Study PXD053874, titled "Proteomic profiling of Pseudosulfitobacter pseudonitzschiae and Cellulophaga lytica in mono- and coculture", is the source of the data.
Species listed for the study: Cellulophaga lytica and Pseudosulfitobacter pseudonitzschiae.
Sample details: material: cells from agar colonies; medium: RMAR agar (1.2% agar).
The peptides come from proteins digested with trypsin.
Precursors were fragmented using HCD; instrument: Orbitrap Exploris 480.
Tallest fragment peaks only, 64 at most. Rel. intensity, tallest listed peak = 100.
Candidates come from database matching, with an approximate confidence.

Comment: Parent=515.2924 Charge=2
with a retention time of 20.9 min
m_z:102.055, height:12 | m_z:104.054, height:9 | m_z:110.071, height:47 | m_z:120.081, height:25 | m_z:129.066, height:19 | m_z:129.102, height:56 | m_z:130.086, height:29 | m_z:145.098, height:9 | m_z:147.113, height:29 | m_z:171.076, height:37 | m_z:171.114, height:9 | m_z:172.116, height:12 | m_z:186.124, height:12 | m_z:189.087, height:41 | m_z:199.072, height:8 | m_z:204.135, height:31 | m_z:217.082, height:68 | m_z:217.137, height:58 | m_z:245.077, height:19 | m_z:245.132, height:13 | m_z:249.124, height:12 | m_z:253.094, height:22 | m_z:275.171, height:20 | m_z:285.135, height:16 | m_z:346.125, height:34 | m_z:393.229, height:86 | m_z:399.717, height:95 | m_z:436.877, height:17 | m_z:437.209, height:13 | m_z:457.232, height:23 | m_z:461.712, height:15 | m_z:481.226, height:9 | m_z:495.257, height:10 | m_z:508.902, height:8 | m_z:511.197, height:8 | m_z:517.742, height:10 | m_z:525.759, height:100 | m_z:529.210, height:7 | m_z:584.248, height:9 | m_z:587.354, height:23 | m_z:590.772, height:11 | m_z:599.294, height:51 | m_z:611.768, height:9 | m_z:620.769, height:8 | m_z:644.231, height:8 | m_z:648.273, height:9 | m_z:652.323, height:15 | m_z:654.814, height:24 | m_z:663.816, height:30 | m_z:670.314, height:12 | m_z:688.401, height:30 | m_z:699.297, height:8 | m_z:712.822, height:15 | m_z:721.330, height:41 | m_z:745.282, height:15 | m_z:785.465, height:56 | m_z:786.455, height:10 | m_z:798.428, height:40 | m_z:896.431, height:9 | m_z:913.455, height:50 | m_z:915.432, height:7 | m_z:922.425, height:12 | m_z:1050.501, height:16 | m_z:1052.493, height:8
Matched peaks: {"M immonium": 104.054, "y1-H2O": 129.102, "y1-NH3": 130.086, "y1": 147.113, "a2": 217.137, "b2": 245.132, "y2": 275.171, "y7^2+": 393.229, "y5": 587.354, "y6": 688.401, "y7": 785.465}
Top hit: MLPTALQQK - firm, 99%
PTMs: none | Molecular formula: C45H80N12O13S | Explained intensity: 26% | Observed mass: 1028.570 Da
Probably co-isolated: TDEFHDFRGYAGK, 3+, precursor 514.90. Ions: y2 204.135, b2 217.082, b3 346.125, y5 495.257, b6 745.282, y7 798.428, y8 913.455